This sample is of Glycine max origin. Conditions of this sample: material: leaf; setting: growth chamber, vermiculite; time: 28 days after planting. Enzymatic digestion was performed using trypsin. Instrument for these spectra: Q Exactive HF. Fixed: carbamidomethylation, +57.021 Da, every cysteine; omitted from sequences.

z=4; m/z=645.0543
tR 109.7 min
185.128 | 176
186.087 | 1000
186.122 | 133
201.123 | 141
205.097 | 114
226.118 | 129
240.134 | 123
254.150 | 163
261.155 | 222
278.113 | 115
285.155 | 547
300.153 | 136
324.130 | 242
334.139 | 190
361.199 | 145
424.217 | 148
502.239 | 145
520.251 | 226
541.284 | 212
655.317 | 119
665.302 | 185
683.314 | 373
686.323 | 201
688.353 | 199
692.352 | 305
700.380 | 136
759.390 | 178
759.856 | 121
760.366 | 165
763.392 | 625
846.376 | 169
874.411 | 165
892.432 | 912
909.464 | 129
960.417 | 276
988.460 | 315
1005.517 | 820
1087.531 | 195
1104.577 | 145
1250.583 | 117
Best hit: EGHPVYYNVFGEFEDKELYNK [99%]
Modifications: none
Molecular formula: C120H165N27O37
Calculated mass: 2576.1860 Da
Precursor mass error: +0.8 ppm
Share of listed intensity explained: 36%
Bond coverage: 10 of 20
Protein: CRAL-TRIO domain-containing protein (LOC100806382, I1KWA0)
Species: Glycine max
Precursor neutral mass: 2576.188 Da
Explained peaks:
261.155,y2
324.130,b3
334.139,int FGE
424.217,y3
502.239,b5-H2O
520.251,b5
655.317,a6
665.302,b6-H2O
683.314,b6
686.323,y11 2+
759.856,y12 2+
846.376,b7
892.432,y7-NH3
909.464,y7
960.417,b8
Probable second peptide in the scan: LASLADLYVNDAFGTAHR (3+), giving b2 185.128, y5 541.284, y6 688.353, y7 759.390, y8 874.411, y9 988.460, y10 1087.531, y11 1250.583